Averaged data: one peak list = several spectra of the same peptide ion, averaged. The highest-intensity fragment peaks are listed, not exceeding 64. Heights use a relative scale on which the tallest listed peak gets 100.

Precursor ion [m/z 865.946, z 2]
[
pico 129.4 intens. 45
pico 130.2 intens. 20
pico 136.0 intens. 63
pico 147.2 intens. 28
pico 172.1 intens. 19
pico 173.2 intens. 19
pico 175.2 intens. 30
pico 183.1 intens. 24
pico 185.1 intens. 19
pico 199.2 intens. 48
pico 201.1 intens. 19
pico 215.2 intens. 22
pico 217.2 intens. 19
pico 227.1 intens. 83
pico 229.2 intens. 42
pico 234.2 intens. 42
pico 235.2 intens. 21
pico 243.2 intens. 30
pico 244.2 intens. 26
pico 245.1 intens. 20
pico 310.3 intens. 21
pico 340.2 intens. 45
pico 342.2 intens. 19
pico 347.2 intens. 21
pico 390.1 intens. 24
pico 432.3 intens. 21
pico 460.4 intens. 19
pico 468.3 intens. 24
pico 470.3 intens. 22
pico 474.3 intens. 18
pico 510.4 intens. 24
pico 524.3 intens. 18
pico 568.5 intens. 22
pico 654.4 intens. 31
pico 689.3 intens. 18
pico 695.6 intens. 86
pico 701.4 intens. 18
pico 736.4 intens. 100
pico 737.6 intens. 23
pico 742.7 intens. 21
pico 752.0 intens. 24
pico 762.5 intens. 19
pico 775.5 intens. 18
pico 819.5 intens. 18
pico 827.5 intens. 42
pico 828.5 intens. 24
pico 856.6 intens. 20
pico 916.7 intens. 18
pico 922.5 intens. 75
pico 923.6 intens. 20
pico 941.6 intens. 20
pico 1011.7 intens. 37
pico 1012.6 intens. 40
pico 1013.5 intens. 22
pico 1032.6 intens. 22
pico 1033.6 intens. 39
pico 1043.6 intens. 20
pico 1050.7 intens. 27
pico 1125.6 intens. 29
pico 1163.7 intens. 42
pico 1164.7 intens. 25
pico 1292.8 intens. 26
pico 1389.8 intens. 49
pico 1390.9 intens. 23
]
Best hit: LDLPELQGEPEYISK
Est. probability: 99%
Other candidates: nothing close
Modifications: none
Intensity explained: 44%
Protein match: Inosine triphosphate pyrophosphatase (B6TNW8)
Protein positions: 40-54
Marked peaks:
[
pico 129.4 intens. 45 unassigned
pico 130.2 intens. 20 unassigned
pico 136.0 intens. 63 imm Y
pico 147.2 intens. 28 y1+
pico 172.1 intens. 19 unassigned
pico 173.2 intens. 19 unassigned
pico 175.2 intens. 30 unassigned
pico 183.1 intens. 24 unassigned
pico 185.1 intens. 19 unassigned
pico 199.2 intens. 48 unassigned
pico 201.1 intens. 19 a2+
pico 215.2 intens. 22 unassigned
pico 217.2 intens. 19 y2-NH3+
pico 227.1 intens. 83 unassigned
pico 229.2 intens. 42 b2+
pico 234.2 intens. 42 y2+
pico 235.2 intens. 21 unassigned
pico 243.2 intens. 30 unassigned
pico 244.2 intens. 26 unassigned
pico 245.1 intens. 20 unassigned
pico 310.3 intens. 21 unassigned
pico 340.2 intens. 45 unassigned
pico 342.2 intens. 19 b3+
pico 347.2 intens. 21 y3+
pico 390.1 intens. 24 unassigned
pico 432.3 intens. 21 unassigned
pico 460.4 intens. 19 unassigned
pico 468.3 intens. 24 unassigned
pico 470.3 intens. 22 unassigned
pico 474.3 intens. 18 unassigned
pico 510.4 intens. 24 y4+
pico 524.3 intens. 18 unassigned
pico 568.5 intens. 22 b5+
pico 654.4 intens. 31 unassigned
pico 689.3 intens. 18 unassigned
pico 695.6 intens. 86 y12++
pico 701.4 intens. 18 unassigned
pico 736.4 intens. 100 y6+
pico 737.6 intens. 23 y6+ M+1
pico 742.7 intens. 21 unassigned
pico 752.0 intens. 24 y13++
pico 762.5 intens. 19 unassigned
pico 775.5 intens. 18 unassigned
pico 819.5 intens. 18 unassigned
pico 827.5 intens. 42 unassigned
pico 828.5 intens. 24 unassigned
pico 856.6 intens. 20 unassigned
pico 916.7 intens. 18 unassigned
pico 922.5 intens. 75 y8+
pico 923.6 intens. 20 y8+ M+1
pico 941.6 intens. 20 unassigned
pico 1011.7 intens. 37 unassigned
pico 1012.6 intens. 40 unassigned
pico 1013.5 intens. 22 unassigned
pico 1032.6 intens. 22 unassigned
pico 1033.6 intens. 39 y9-NH3+
pico 1043.6 intens. 20 unassigned
pico 1050.7 intens. 27 y9+
pico 1125.6 intens. 29 unassigned
pico 1163.7 intens. 42 y10+
pico 1164.7 intens. 25 y10+ M+1
pico 1292.8 intens. 26 y11+
pico 1389.8 intens. 49 y12+
pico 1390.9 intens. 23 y12+ M+1
]

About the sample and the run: Sample: Zea mays. Acquired with HCD fragmentation. MS2 resolution: low (0.5 m/z tolerance).